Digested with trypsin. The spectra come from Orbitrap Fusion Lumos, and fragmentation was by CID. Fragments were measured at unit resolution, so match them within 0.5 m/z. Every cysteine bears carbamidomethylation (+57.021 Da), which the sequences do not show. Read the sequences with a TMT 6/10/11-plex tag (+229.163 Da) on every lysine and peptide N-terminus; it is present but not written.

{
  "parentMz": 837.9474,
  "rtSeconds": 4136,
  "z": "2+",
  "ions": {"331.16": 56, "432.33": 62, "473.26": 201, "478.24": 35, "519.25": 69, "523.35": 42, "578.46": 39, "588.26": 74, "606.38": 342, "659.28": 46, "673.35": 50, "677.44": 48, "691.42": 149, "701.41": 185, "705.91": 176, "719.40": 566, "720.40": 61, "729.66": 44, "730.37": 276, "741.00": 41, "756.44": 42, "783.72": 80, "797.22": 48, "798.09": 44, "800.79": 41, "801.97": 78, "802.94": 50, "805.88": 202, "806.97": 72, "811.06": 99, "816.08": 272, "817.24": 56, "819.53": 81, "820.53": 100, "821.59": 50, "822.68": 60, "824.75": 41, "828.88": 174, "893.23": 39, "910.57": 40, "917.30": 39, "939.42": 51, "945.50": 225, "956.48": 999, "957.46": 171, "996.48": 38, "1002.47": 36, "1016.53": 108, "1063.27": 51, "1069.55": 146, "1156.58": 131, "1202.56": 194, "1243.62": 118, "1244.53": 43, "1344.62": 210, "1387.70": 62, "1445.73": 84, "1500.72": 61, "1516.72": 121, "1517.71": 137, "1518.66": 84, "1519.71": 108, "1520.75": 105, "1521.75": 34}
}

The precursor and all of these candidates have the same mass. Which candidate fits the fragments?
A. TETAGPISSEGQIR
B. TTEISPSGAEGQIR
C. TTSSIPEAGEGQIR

C (TTSSIPEAGEGQIR). Looking at matched b and y ions, we get 6 for A, 13 for B and 20 for C.

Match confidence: 99%
Fragment matches: [(331.16, "b1"), (432.33, "b2"), (473.26, "y4"), (519.25, "b3"), (578.46, "a4"), (588.26, "b4-H2O"), (606.38, "b4"), (659.28, "y6"), (691.42, "a5"), (701.41, "b5-H2O"), (719.40, "b5"), (720.40, "b5 13C"), (730.37, "y7"), (828.88, "parent-H2O++"), (939.42, "y9-NH3"), (945.50, "b7"), (956.48, "y9"), (957.46, "y9 13C"), (1016.53, "b8"), (1069.55, "y10"), (1156.58, "y11"), (1202.56, "b10"), (1243.62, "y12"), (1244.53, "y12 13C"), (1344.62, "y13"), (1387.70, "b12"), (1500.72, "b13")]